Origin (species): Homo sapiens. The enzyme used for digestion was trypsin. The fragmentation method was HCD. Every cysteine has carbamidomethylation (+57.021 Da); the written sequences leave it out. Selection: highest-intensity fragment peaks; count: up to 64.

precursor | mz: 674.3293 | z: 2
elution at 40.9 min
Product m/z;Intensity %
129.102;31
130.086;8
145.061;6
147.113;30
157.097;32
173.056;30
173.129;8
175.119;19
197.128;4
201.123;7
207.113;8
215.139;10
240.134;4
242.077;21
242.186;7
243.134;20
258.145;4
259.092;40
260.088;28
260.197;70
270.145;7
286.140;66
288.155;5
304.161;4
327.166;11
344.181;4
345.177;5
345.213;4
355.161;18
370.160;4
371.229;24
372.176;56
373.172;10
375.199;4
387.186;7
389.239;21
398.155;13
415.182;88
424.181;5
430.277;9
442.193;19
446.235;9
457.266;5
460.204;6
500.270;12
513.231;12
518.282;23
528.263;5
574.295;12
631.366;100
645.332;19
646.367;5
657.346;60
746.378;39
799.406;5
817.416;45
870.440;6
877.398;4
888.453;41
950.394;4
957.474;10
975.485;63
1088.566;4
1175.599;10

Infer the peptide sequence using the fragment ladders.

A neutral mass of 1346.644 Da follows from the precursor at m/z 674.3293 with charge 2+.

Stepping through the y ions from the C-terminus, beginning from water plus a proton (19.018):
y1 175.119: +156.101 = R
y2 304.161: +129.042 = E
y3 375.199: +71.038 = A
y4 446.235: +71.036 = A
y5 574.295: +128.060 = Q
y6 645.332: +71.037 = A
y7 746.378: +101.046 = T
y8 817.416: +71.038 = A
y9 888.453: +71.037 = A
y10 975.485: +87.032 = S
y11 1088.566: +113.081 = L/I
y12 1175.599: +87.033 = S
Last y ion to MH+: 172.05 = a mass that would fit D + G

b ladder, starting at 1.007 for a proton, read from the N-terminus:
b(n) 173.056: +172.049 = a mass that would fit D + G
b(n) 260.088: +87.032 = S
b(n) 373.172: +113.084 = L/I
b(n) 460.204: +87.032 = S

So far the sequence reads <gap 172.049>SLSAATAQAAER, with masses in place of the unread parts. L = Leu or Ile.

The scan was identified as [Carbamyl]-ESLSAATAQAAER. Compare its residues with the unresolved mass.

172.049 Da is [Carbamyl]-E, whose residues add up to 172.048.
Its calculated mass is 1346.643 Da, and the precursor gives 1346.644.

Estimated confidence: 0.99
Peak identities: y1 at 175.119, y2 at 304.161, y3 at 375.199, y4 at 446.235, y5 at 574.295, y6 at 645.332, y7 at 746.378, y8 at 817.416, y9 at 888.453, y10 at 975.485, y11 at 1088.566, y12 at 1175.599, b1 at 173.056, b2 at 260.088, b3 at 373.172, b4 at 460.204, y8-18 at 799.406, y9-18 at 870.440, y10-18 at 957.474, b2-18 at 242.077, b3-18 at 355.161, b4-18 at 442.193, b5-18 at 513.231, a1 at 145.061, a3 at 345.177, internal SLS-18 at 270.145, internal SLS at 288.155